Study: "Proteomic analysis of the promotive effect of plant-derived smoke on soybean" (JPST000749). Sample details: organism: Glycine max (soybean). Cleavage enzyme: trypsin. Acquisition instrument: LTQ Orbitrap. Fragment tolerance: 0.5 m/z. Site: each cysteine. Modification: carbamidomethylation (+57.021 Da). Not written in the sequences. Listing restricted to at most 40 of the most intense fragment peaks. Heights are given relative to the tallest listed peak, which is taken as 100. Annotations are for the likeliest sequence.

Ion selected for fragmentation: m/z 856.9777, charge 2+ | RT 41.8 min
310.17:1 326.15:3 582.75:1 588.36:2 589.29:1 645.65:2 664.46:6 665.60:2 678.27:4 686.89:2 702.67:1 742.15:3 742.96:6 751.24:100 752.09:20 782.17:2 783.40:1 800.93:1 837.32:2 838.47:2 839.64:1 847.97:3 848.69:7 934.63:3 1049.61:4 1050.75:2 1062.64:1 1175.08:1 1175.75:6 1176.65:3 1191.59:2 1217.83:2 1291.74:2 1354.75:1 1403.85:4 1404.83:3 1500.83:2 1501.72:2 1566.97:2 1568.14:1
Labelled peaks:
ion	m/z
y5	664.46
y7	934.63
y9	1175.75
y9^2	588.36
y12	1500.83
y12^2	751.24
b9	1049.61
b11	1217.83
b13	1566.97
y12-18^2	742.15
prec-18^2	847.97
y5 isotope	665.60
b9 isotope	1050.75
y9 isotope	1176.65
y12 isotope	1501.72
b13 isotope	1568.14
Assignment: LVPIDLQNRPAWYK
Certainty: high
Calculated mass: 1711.9410 Da | Mass error: -0.1 ppm | Bonds covered: 6 of 13 | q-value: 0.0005 | Neutral mass: 1711.941 Da